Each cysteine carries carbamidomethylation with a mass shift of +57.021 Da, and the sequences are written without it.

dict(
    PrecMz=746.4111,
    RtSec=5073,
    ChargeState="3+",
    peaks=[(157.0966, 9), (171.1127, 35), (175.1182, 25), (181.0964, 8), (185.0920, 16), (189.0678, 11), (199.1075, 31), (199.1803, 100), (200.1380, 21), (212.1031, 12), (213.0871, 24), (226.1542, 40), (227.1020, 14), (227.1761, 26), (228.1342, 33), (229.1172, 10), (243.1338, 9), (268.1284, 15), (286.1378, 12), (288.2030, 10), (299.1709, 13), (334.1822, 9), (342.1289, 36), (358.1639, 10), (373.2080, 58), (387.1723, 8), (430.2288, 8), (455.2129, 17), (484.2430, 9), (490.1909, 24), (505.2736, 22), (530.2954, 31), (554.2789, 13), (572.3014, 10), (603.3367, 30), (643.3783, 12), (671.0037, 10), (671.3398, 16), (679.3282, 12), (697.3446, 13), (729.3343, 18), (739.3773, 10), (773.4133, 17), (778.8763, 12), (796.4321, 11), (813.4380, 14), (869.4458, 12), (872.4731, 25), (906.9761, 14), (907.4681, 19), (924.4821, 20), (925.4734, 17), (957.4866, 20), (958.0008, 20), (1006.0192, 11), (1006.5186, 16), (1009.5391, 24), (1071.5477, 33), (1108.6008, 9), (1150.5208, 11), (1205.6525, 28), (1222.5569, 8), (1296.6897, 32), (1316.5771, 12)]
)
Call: LLPTSTAGSLPKPSW[Oxidation]LAQPEK
Match confidence: 35%
Competing matches: nothing close
Peaks accounted for: a2 = 199.1803, b2 = 227.1761, internal PTS-H2O = 268.1284, internal PTS = 286.1378, y3 = 373.2080, y4-NH3 = 484.2430, y5 = 572.3014, y7-H2O = 869.4458, y17++ = 906.9761, b18-NH3++ = 924.4821, y18++ = 957.4866, y19++ = 1006.0192, y19++ M+1 = 1006.5186, y9 = 1071.5477, y11 = 1296.6897

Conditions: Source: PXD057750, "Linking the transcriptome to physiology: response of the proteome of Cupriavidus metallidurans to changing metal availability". Material from Cupriavidus metallidurans CH34 was analysed. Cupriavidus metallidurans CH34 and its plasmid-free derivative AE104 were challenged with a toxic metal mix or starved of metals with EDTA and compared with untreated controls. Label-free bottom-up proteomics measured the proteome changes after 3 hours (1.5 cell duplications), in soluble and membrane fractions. Conditions of this sample: medium: Tris-buffered mineral salt medium with sodium gluconate. Peptides were produced with trypsin as the protease. Fragmentation by HCD; spectra measured on Orbitrap Exploris 480.